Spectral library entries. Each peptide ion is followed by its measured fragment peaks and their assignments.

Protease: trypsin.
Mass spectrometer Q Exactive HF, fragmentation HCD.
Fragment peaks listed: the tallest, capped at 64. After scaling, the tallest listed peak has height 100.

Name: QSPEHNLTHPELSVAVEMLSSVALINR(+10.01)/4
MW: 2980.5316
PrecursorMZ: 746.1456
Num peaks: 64
216.098 4 b2
217.137 5 int ML-CO
229.118 6 int VE
245.131 3 int ML
281.146 5
299.170 15 y2
314.153 6
383.265 3
412.254 28 y3
482.333 4
524.336 3
525.338 42 y4
547.940 4
595.373 9
596.375 100 y5
623.642 5 b17^3
683.824 4 b12-NH3^2
692.336 4 b12^2
695.443 38 y6
713.358 4
718.335 6
726.846 6 b13-H2O^2
727.342 7 b13-NH3^2
728.354 4
735.851 7 b13^2
762.881 4
767.374 4
767.869 12
776.380 14 b14-H2O^2
776.879 16 b14-NH3^2
781.475 4
782.475 48 y7
785.385 16 b14^2
811.899 14 b15-H2O^2
812.394 35 b15-NH3^2
820.904 63 b15^2
825.435 4
827.414 4
833.487 9
851.496 6 y8-H2O
856.439 3
861.433 8 b16-H2O^2
861.928 19 b16-NH3^2
868.505 8
869.507 96 y8
870.437 37 b16^2
920.961 4
925.954 25 b17-H2O^2
926.449 58 b17-NH3^2
934.959 97 b17^2
982.591 21 y9
991.474 7 b18-H2O^2
991.970 15 b18-NH3^2
1000.480 26 b18^2
1026.474 4 b9-H2O
1027.464 6 b9-NH3
1044.485 8 b9
1045.503 3
1057.022 3 b19^2
1113.632 8 y10
1117.534 3
1126.041 3
1126.545 5
1242.678 3 y11
Conf.: high